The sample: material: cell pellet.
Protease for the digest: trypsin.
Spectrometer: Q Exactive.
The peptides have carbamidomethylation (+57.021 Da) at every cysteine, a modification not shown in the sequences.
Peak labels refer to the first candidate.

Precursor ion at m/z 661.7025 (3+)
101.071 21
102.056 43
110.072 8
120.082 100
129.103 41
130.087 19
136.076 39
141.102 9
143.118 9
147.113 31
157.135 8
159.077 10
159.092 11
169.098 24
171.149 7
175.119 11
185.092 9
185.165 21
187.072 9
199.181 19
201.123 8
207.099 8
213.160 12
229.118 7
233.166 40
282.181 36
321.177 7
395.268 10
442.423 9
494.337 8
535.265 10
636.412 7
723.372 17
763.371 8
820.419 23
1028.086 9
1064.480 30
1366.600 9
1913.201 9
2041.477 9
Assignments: immonium E 102.06, y1-H2O 129.10, int. PAL 282.18, y1 147.11, y10 1064.48, y8 820.42, immonium Q 101.07, a2 199.18, y1-NH3 130.09, y7 723.37, int. PALL 395.27, int. PALLV 494.34, y3 321.18, b6 636.41
Interpretation: ILQPALLVADEPSAMLSSK [90%]
Modifications: none | Formula: C88H151N21O28S | Monoisotopic mass: 1982.0758 Da | Precursor mass error: +5.0 ppm | Intensity explained: 43% | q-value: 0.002 | Measured neutral mass: 1982.086 Da | Stretches of unproven order: I1-L6, L7-A9, D10-E11, S13-L16